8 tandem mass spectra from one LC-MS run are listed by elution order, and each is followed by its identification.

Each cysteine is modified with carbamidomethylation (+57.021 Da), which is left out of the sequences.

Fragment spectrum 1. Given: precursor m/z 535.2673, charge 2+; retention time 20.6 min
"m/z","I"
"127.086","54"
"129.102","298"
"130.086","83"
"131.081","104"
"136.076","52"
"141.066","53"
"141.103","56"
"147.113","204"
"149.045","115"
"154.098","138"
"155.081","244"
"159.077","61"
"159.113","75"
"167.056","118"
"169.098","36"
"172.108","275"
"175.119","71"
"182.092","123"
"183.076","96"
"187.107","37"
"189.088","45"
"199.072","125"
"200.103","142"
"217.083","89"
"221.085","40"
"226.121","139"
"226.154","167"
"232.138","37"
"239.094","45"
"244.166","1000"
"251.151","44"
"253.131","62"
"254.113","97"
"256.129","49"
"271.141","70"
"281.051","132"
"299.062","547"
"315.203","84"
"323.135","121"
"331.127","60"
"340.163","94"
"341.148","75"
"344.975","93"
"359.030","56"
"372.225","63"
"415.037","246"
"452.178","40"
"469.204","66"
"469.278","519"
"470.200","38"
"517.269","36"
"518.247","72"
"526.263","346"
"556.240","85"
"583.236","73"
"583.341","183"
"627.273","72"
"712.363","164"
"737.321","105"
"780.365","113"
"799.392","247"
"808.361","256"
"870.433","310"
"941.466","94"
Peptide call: QAASENPGAPK (0.99)
Theoretical neutral mass: 1068.5200 Da | Bonds covered: 9 of 10 | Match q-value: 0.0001 | Source protein: Uncharacterized protein (101744109, A0A8R1WIC9)
Fragment assignments:
127.086 → int(PG-CO)
129.102 → y1-H2O+
130.086 → y1-NH3+
131.081 → int(AS-CO)
141.066 → int(AS-H2O)
141.103 → int(AP-CO)
147.113 → y1+
155.081 → int(PG)
159.077 → int(AS)
169.098 → int(AP)
172.108 → a2+
182.092 → b2-H2O+
183.076 → b2-NH3+
189.088 → int(SE-CO)
199.072 → int(SE-H2O)
200.103 → b2+
217.083 → int(SE)
226.121 → int(PGA)
226.154 → y2-H2O+
244.166 → y2+
253.131 → b3-H2O+
254.113 → b3-NH3+
271.141 → b3+
315.203 → y3+
331.127 → int(SEN)
340.163 → b4-H2O+
341.148 → b4-NH3+
372.225 → y4+
469.204 → b5-H2O+
469.278 → y5+
526.263 → precursor-H2O++
712.363 → y7+
737.321 → b8-H2O+
799.392 → y8+
808.361 → b9-H2O+
870.433 → y9+
941.466 → y10+

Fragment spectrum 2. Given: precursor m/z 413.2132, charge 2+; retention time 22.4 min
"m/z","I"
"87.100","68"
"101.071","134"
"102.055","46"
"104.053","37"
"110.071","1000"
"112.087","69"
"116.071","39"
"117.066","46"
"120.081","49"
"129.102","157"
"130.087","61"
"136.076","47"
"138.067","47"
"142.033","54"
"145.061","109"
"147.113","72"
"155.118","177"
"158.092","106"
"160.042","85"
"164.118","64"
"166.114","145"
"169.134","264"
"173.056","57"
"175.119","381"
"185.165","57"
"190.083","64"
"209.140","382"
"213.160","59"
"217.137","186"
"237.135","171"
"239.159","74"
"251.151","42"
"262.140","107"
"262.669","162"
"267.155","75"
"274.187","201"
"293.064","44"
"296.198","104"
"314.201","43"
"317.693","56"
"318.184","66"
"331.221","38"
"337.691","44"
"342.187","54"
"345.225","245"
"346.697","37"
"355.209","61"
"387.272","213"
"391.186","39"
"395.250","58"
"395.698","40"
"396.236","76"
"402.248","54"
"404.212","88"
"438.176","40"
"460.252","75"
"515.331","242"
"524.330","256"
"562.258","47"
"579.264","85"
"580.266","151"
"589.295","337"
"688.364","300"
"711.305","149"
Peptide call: HVEDGLR (0.99)
Theoretical neutral mass: 824.4141 Da | Bonds covered: 5 of 6 | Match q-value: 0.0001 | Source protein: TATA-binding protein interacting (TIP20) domain-containing protein (A0A8R2GDZ6)
Fragment assignments:
102.055 → imm. E
110.071 → imm. H
112.087 → imm. R-NH3
158.092 → y1-NH3+
175.119 → y1+
209.140 → a2+
237.135 → b2+
345.225 → y3+
404.212 → precursor-H2O++
460.252 → y4+
589.295 → y5+
688.364 → y6+

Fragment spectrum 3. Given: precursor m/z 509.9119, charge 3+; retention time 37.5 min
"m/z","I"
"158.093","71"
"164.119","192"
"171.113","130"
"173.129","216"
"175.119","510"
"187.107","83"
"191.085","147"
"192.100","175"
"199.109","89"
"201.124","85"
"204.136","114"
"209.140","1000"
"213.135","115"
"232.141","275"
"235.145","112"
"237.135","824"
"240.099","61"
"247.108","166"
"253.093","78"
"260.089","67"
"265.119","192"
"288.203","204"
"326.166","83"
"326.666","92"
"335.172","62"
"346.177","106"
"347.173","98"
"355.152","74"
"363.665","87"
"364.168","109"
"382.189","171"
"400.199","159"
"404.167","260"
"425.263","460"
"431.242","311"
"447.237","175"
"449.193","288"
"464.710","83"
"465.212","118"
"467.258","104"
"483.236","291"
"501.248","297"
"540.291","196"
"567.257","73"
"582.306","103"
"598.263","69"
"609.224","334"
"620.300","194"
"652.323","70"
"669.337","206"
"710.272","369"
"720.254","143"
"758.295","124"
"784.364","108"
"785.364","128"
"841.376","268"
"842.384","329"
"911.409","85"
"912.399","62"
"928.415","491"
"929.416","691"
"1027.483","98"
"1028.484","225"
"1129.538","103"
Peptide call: HVYTVSGDEDHIR (0.99)
Theoretical neutral mass: 1526.7114 Da | Bonds covered: 11 of 12 | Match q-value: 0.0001 | Source protein: Cathepsin B (Q9BLI9)
Fragment assignments:
158.093 → y1-NH3+
173.129 → int(TV-CO)
175.119 → y1+
187.107 → int(VS)
201.124 → int(TV)
209.140 → a2+
213.135 → y3++
237.135 → b2+
247.108 → int(YT-H2O)
253.093 → int(DH)
260.089 → int(SGD)
265.119 → int(YT)
288.203 → y2+
326.166 → y5-H2O++
335.172 → y5++
382.189 → b3-H2O+
400.199 → b3+
425.263 → y3+
464.710 → y8++
483.236 → b4-H2O+
501.248 → b4+
540.291 → y4+
582.306 → b5-H2O+
669.337 → y5+
784.364 → y6+
841.376 → y7+
928.415 → y8+
1027.483 → y9+

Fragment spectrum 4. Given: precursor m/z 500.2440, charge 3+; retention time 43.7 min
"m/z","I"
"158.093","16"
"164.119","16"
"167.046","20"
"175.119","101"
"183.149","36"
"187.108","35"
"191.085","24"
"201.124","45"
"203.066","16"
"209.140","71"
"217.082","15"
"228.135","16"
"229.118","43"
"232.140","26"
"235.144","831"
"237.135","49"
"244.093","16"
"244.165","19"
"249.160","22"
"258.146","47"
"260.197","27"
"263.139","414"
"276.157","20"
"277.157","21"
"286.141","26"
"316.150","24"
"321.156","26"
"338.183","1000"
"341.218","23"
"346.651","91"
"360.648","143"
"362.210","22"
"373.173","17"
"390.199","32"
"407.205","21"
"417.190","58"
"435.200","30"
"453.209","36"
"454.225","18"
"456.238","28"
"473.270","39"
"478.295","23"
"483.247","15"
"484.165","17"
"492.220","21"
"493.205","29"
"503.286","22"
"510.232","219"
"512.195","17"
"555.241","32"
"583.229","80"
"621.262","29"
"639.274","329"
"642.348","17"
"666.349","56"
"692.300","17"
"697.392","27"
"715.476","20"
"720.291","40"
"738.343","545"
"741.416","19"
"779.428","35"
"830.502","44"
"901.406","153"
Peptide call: HVDCAHIYLNEK (0.90)
Theoretical neutral mass: 1497.7034 Da | Bonds covered: 8 of 11 | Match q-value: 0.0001
Fragment assignments:
209.140 → a2+
237.135 → b2+
258.146 → y2-H2O+
276.157 → y2+
360.648 → b6++
373.173 → y3-NH3+
390.199 → y3+
417.190 → b7++
503.286 → y4+
512.195 → b4+
583.229 → b5+
666.349 → y5+
720.291 → b6+
779.428 → y6+

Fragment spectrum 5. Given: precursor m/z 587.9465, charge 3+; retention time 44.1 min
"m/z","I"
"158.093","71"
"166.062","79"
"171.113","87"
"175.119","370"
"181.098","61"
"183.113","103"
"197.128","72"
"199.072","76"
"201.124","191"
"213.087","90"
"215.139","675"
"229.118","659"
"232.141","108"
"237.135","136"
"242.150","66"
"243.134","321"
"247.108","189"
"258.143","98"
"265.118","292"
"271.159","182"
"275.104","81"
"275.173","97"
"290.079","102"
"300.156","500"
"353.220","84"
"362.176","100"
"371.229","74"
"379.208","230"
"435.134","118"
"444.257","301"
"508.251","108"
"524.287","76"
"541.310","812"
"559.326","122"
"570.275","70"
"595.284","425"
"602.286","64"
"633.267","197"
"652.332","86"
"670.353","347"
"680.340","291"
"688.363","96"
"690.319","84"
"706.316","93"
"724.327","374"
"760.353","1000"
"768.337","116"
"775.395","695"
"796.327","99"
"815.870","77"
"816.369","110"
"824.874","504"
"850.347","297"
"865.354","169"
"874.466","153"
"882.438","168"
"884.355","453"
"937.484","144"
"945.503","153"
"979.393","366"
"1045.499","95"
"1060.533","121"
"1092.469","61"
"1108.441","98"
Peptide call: IECGTRYPDEPPTAR (0.99)
Theoretical neutral mass: 1760.8152 Da | Bonds covered: 9 of 14 | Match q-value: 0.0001 | Source protein: UBC core domain-containing protein (101743376, A0A8R1WNF7)
Fragment assignments:
158.093 → y1-NH3+
175.119 → y1+
213.087 → int(PD)
215.139 → a2+
243.134 → b2+
271.159 → y5++
290.079 → int(EC)
444.257 → y4+
524.287 → y5-NH3+
541.310 → y5+
670.353 → y6+
680.340 → y12++
760.353 → y13++
815.870 → y14-H2O++
816.369 → y14-NH3++
824.874 → y14++
882.438 → y8+
1045.499 → y9+

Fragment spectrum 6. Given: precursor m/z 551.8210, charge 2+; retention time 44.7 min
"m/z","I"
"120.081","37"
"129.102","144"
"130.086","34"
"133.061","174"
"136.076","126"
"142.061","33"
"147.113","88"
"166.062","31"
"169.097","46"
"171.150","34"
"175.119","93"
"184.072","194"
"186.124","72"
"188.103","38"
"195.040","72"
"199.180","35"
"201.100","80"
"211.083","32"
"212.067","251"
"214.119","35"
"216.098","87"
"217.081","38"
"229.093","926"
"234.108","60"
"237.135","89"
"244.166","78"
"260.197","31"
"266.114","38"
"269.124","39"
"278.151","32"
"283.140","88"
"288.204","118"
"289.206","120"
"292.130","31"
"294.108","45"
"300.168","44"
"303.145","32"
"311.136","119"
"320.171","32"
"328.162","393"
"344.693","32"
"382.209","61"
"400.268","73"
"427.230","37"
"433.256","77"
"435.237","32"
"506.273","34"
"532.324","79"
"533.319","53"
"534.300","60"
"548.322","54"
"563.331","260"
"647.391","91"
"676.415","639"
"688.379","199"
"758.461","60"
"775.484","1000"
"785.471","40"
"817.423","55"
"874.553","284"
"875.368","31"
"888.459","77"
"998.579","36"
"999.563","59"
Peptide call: NNVVLYRPK (0.99)
Theoretical neutral mass: 1101.6295 Da | Bonds covered: 7 of 8 | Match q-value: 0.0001 | Source protein: Protein disulfide-isomerase (erp57, Q587N3)
Fragment assignments:
129.102 → y1-H2O+
130.086 → y1-NH3+
136.076 → imm. Y
147.113 → y1+
186.124 → int(NV-CO)
201.100 → a2+
211.083 → b2-H2O+
212.067 → b2-NH3+
214.119 → int(NV)
229.093 → b2+
244.166 → y2+
300.168 → a3+
311.136 → b3-NH3+
320.171 → int(YR)
328.162 → b3+
400.268 → y3+
427.230 → b4+
433.256 → int(LYR)
532.324 → int(VLYR)
563.331 → y4+
676.415 → y5+
758.461 → y6-NH3+
775.484 → y6+
874.553 → y7+

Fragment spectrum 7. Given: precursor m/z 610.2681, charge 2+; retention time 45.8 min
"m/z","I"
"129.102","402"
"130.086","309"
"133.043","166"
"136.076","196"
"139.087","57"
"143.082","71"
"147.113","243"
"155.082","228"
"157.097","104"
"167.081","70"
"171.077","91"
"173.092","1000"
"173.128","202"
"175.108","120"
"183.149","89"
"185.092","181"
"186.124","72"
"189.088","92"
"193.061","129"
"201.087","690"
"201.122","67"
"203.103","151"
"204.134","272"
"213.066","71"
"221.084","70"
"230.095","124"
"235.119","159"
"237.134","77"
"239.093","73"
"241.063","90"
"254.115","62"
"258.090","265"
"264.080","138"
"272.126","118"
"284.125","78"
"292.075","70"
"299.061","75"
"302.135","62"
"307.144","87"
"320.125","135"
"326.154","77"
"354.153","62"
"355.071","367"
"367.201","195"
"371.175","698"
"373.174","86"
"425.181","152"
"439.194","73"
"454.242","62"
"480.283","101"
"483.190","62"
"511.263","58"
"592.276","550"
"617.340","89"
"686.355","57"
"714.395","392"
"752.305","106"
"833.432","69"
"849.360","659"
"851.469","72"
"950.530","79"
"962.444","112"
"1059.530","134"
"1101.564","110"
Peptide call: CPLPCPSTCK (0.99)
Theoretical neutral mass: 1218.5195 Da | Bonds covered: 6 of 9 | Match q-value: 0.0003
Fragment assignments:
129.102 → y1-H2O+
130.086 → y1-NH3+
133.043 → a1+
147.113 → y1+
230.095 → a2+
258.090 → b2+
307.144 → y2+
371.175 → b3+
425.181 → y7++
592.276 → y5+
752.305 → y6+
849.360 → y7+
962.444 → y8+

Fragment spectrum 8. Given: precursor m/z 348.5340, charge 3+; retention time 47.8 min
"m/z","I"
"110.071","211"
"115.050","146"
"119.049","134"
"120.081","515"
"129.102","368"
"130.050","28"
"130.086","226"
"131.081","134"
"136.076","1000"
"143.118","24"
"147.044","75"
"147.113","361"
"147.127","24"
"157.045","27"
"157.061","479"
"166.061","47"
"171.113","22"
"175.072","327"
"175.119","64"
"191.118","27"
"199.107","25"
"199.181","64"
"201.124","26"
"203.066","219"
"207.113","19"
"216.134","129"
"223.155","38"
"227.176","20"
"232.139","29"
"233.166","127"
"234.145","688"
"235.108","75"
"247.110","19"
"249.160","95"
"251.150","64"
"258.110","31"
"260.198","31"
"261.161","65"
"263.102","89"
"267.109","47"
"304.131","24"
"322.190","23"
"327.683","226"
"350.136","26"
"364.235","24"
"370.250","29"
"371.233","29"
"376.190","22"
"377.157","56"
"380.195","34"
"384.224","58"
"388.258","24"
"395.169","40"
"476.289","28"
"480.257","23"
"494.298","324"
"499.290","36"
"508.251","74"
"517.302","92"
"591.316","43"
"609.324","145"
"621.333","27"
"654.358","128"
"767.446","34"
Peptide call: YILHEQLK (0.99)
Theoretical neutral mass: 1042.5811 Da | Bonds covered: 6 of 7 | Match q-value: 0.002
Fragment assignments:
110.071 → imm. H
129.102 → y1-H2O+
130.086 → y1-NH3+
136.076 → imm. Y
147.113 → y1+
249.160 → a2+
260.198 → y2+
327.683 → y5++
364.235 → int(ILH)
371.233 → y3-NH3+
377.157 → int(HEQ-H2O)
380.195 → int(LHE)
384.224 → y6++
388.258 → y3+
395.169 → int(HEQ)
499.290 → y4-H2O+
508.251 → int(LHEQ)
517.302 → y4+
654.358 → y5+
767.446 → y6+

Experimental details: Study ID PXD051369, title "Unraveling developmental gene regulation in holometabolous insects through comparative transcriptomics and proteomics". Source organism: Bombyx mori. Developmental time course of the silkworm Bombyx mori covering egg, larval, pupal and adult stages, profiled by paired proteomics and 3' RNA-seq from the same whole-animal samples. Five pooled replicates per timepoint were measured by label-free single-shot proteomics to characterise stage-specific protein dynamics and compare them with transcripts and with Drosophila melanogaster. The sample: material: whole animal; time: egg, freshly laid (white); stage: egg. The sample was digested using trypsin. The peptide ions were fragmented by HCD; the mass spectrometer was Orbitrap Exploris 480.